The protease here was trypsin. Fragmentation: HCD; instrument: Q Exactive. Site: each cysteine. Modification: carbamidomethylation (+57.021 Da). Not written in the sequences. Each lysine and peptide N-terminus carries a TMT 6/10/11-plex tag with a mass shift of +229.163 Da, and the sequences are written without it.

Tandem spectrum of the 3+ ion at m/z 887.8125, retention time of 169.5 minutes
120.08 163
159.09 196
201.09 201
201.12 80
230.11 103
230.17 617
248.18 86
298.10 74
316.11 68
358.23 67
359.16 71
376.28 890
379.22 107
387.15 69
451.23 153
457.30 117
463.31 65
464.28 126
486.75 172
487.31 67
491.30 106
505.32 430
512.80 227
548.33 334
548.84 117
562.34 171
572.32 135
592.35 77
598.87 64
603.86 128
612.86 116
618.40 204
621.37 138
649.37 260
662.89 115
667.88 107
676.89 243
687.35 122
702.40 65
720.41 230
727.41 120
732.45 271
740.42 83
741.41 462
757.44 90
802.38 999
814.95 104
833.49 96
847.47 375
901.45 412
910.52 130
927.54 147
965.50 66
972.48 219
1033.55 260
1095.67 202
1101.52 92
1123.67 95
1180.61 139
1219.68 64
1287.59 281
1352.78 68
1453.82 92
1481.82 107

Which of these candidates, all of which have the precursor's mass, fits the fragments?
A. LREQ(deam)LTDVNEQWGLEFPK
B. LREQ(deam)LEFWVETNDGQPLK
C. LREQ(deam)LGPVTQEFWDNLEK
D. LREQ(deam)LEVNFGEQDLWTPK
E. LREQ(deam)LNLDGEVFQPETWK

LREQ(deam)LGPVTQEFWDNLEK, candidate C. Compare the matched b and y ions: 3 for A, 3 for B, 21 for C, 3 for D and 3 for E.

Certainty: highly likely
Peak assignments: 376.28 y1 | 230.17 whole tag | 741.41 b11++ | 505.32 y2 | 847.47 y5 | 732.45 y4 | 1033.55 y6 | 676.89 b10++ | 512.80 b7++ | 618.40 y3 | 1095.67 a8 | 159.09 imm. W | 562.34 b8++ | 120.08 imm. F | 927.54 b6 | 1180.61 y7 | 910.52 b6-NH3 | 603.86 b9-H2O++ | 464.28 b6++ | 612.86 b9++ | 667.88 b10-H2O++ | 1481.82 b11 | 379.22 b4++ | 814.95 b12++ | 230.11 internal TQ | 1123.67 b8 | 1453.82 a11 | 757.44 b4 | 740.42 b4-NH3 | 201.12 internal VT | 359.16 internal TQE | 1352.78 b10 | 487.31 y2-H2O | 965.50 b14++